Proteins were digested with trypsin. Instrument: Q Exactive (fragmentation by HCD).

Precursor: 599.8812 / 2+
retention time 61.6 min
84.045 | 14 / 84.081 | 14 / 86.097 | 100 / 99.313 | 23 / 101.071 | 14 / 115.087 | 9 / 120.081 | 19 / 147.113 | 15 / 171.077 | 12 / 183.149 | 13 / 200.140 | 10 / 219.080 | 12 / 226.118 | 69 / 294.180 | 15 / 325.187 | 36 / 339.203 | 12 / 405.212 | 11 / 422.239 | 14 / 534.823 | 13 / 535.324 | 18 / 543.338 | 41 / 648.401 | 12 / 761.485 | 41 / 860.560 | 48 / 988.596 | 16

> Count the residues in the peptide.
Residues: 10.

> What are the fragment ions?
mz,ion
147.113,y1+
294.180,y2+
422.239,y3+
535.324,y4+
648.401,y5+
761.485,y6+
860.560,y7+
543.338,y9++
339.203,b3+
405.212,y3-NH3+
534.823,y9-NH3++
183.149,a2+
226.118,int PQ
325.187,int PQV
84.045,imm(Q-NH3)
84.081,imm(K-NH3)
86.097,imm(L/I)
101.071,imm(Q)
120.081,imm(F)

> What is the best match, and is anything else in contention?
LPQVLLIQFK
Est. probability: 0.99

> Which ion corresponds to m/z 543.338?
m/z 543.338 is labelled y9++, which refers to the last 9 residues (PQVLLIQFK), charge 2+.

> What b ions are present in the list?
b3.

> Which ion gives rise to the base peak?
The m/z 86.097 peak is imm(L/I), meaning the immonium ion of leucine or isoleucine.

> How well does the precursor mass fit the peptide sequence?
A theoretical m/z of 599.8815 puts the error at -0.6 ppm.